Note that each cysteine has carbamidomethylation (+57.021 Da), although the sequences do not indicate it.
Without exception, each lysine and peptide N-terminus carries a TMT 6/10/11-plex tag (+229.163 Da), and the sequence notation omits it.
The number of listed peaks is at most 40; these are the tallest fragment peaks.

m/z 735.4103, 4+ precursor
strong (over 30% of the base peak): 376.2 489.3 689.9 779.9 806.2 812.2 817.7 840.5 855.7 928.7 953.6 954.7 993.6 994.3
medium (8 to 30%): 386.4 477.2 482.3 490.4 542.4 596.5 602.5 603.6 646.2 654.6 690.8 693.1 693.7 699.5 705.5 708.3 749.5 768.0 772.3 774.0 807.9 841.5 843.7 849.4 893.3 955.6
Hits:
1. GVPIEDIPSSTASDWAPAAIELLK (prob. 90%)
Mods: only the fixed ones
Formula: C128[13C]8H218N28[15N]2O41
Theoretical neutral mass: 2937.6105 Da
Explained intensity: 51%
Backbone bonds with an ion: 10 of 23
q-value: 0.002
Source protein: Carbamoyl-phosphate synthase (glutamine-hydrolyzing) (PECAL_3P22990, A0A8J2SSL2)
Fragment annotation: 376.2 -> y1 | 386.4 -> b2 | 489.3 -> y2 | 490.4 -> y2 isotope | 542.4 -> y8²⁺ | 596.5 -> b4 | 602.5 -> y3 | 689.9 -> b12-H2O²⁺ | 772.3 -> y12²⁺ | 807.9 -> y13²⁺ | 840.5 -> b6 | 841.5 -> b6 isotope | 928.7 -> b16²⁺ | 953.6 -> b7 | 954.7 -> b7 isotope | 993.6 -> y17²⁺

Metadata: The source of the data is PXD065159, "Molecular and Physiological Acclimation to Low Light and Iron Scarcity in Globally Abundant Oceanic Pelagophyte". Sample species: Pelagomonas calceolata. Conditions of this sample: strain: CCMP1756; material: cells; medium: Aquil synthetic seawater; mixed conditions: iron replete, deplete and resupply at high and low light, day and night, plus pooled reference; fraction: 10. The digest was prepared with trypsin. The measurements used LTQ Orbitrap Velos as the mass spectrometer and CID for fragmentation. MS2 resolution: low (0.5 m/z tolerance).